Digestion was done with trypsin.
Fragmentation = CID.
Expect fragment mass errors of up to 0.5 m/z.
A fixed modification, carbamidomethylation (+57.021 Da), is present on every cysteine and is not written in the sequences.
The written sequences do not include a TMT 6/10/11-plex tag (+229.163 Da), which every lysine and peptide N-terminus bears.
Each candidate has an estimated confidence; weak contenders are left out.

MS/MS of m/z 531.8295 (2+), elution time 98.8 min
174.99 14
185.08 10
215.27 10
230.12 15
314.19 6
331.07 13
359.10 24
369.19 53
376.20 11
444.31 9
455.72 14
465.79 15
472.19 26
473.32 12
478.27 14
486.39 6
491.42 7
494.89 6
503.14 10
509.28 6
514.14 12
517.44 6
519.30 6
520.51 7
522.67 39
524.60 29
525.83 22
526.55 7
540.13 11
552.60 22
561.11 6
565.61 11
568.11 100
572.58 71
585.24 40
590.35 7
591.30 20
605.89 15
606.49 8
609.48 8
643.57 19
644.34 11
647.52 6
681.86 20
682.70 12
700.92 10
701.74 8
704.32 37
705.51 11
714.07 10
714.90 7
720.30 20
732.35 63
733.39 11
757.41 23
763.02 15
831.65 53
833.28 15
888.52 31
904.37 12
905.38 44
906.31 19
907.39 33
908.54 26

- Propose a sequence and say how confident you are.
  ELIFVGR, 99%

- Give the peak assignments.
  174.99: y1
331.07: y3
478.27: y4
591.30: y5
704.32: y6
359.10: b1
472.19: b2
585.24: b3
732.35: b4
888.52: b6
314.19: y3-NH3
444.31: a2
522.67: parent-H2O++
705.51: y6 13C
733.39: b4 13C